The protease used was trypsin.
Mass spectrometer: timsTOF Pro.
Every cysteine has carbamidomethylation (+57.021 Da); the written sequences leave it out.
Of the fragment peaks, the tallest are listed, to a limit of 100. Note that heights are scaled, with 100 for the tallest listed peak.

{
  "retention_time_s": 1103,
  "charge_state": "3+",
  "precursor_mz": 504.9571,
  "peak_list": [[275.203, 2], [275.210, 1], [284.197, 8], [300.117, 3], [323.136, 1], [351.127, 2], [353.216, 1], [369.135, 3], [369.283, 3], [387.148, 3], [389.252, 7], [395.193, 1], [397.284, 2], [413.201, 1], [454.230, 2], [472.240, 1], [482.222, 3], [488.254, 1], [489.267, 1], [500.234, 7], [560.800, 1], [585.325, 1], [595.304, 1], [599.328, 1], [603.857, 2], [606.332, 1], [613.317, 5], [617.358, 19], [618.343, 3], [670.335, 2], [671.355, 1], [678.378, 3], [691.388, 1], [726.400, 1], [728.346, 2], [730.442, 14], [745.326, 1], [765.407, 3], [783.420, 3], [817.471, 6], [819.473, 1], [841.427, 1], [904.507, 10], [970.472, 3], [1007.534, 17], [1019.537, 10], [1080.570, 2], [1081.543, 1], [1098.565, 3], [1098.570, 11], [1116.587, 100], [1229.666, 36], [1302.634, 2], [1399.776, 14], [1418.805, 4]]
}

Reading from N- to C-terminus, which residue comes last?
It is lysine (K).

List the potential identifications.
LGILPDSSLIDNKK - 99%

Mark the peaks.
1116.587 y10
1229.666 y11
617.358 y5
730.442 y6
1399.776 y13
1098.570 y10-H2O
904.507 y8
1019.537 y9
284.197 b3
500.234 internal PDSSL
389.252 y3
817.471 y7
613.317 internal PDSSLI
387.148 internal PDSS
369.283 a4
783.420 b8
765.407 b8-H2O
678.378 b7-H2O
300.117 internal PDS
397.284 b4
275.210 y2
691.388 y13-H2O(2+)
606.332 y11-H2O(2+)
413.201 internal LPDS

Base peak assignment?
At m/z 1116.587: y10, corresponding to the last 10 residues (PDSSLIDNKK), charge 1+.